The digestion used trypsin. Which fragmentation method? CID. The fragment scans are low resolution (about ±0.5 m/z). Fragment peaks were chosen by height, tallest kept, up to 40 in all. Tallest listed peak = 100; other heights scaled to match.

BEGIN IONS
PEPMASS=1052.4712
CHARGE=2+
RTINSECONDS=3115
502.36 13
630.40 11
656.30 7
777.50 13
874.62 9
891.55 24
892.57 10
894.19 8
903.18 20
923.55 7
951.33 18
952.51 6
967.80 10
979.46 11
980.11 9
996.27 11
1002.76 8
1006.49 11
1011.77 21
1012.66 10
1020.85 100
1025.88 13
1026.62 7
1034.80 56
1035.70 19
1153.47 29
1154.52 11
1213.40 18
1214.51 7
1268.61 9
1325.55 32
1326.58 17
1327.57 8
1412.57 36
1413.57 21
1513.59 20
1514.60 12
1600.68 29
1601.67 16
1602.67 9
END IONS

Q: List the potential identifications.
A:
#1 IGEGFSTSGDM(+15.99)DNFQNQLK (confidence 99%)

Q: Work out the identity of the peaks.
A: 502.36 (y4), 630.40 (y5), 777.50 (y6), 891.55 (y7), 1006.49 (y8), 1153.47 (y9), 1268.61 (y10), 1325.55 (y11), 1412.57 (y12), 1513.59 (y13), 1600.68 (y14), 874.62 (y15^2), 903.18 (y16^2), 951.33 (b10), 1213.40 (b12), 1602.67 (b15), 892.57 (y7 isotope), 952.51 (b10 isotope), 1154.52 (y9 isotope), 1214.51 (b12 isotope), 1326.58 (y11 isotope), 1413.57 (y12 isotope), 1514.60 (y13 isotope), 1601.67 (y14 isotope)

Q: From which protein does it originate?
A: Transgelin (A0A8W8JID7), residues 59 to 77; the same sequence is also encoded elsewhere (other genes: 4).

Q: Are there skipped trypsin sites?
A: No.